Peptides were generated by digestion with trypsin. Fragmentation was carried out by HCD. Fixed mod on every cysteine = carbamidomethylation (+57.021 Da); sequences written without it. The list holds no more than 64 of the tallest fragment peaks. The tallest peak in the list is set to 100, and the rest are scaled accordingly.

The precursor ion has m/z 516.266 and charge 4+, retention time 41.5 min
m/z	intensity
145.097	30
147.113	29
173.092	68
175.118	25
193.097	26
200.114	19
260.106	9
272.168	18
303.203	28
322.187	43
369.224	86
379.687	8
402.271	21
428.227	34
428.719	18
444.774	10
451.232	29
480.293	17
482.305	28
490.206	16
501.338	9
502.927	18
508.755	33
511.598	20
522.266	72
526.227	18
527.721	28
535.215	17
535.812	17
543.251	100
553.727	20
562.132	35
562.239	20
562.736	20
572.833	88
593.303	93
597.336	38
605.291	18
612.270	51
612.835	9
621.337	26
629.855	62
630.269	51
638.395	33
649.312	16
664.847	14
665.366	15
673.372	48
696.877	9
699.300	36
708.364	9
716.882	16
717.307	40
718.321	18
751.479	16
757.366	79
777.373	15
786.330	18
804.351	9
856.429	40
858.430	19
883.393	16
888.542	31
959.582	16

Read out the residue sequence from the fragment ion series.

Precursor: m/z 516.266; charge: 4+; neutral mass: 2061.035 Da.

y ladder (C-terminus first), start = water + proton (19.018):
y1 147.113: +128.095 = K
y(n) 303.203: +156.090 = a gap that could be R, or G + V
y(n) 402.271: +99.068 = V
y(n) 501.338: +99.067 = V
y(n) 638.395: +137.057 = H
y(n) 751.479: +113.084 = L/I
y(n) 888.542: +137.063 = H
y(n) 959.582: +71.040 = A
Remainder from the last y ion to MH+: 1102.46 = a gap, not read here

The b series goes from the N-terminus, and its starting value is a proton (1.007):
b(n) 200.114: +199.107 = a gap that could be A + Q
b(n) 428.227: +228.113 = a gap that could be D + L/I, or E + V, or M + P
b(n) 543.251: +115.024 = D
b(n) 804.351: +261.100 = a gap that could be F + N

Given the precursor mass, the b ion at 804.351 and the y ion at 959.582 break bonds that are 299.12 apart: a gap, not read here

Combined: <gap 199.107><gap 228.113>D<gap 261.100><gap 299.12>AHLHVV<gap 156.090>K. These steps give only the mass of each gap. Mass does not tell L from I, so L stands for either.

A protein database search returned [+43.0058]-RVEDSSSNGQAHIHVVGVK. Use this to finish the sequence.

[+43.0058]-R weighs 199.107, for the gap of 199.107.
VE weighs 228.111, for the gap of 228.113.
SSS weighs 261.096, for the gap of 261.100.
NGQ weighs 299.123, for the gap of 299.12.
GV weighs 156.090, for the gap of 156.090.
Calculated mass 2061.035 Da; observed 2061.035 Da.

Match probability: 99%
Identified fragments:
- 147.113: y(1)
- 303.203: y(3)
- 402.271: y(4)
- 501.338: y(5)
- 638.395: y(6)
- 751.479: y(7)
- 888.542: y(8)
- 444.774: y(8) 2+
- 959.582: y(9)
- 480.293: y(9) 2+
- 572.833: y(11) 2+
- 629.855: y(12) 2+
- 673.372: y(13) 2+
- 716.882: y(14) 2+
- 200.114: b(1)
- 428.227: b(3)
- 543.251: b(4)
- 804.351: b(7)
- 535.812: y(10)-NH3 2+
- 621.337: y(12)-NH3 2+
- 526.227: b(4)-NH3
- 612.270: b(5)-H2O
- 699.300: b(6)-H2O
- 786.330: b(7)-H2O
- 322.187: int AHI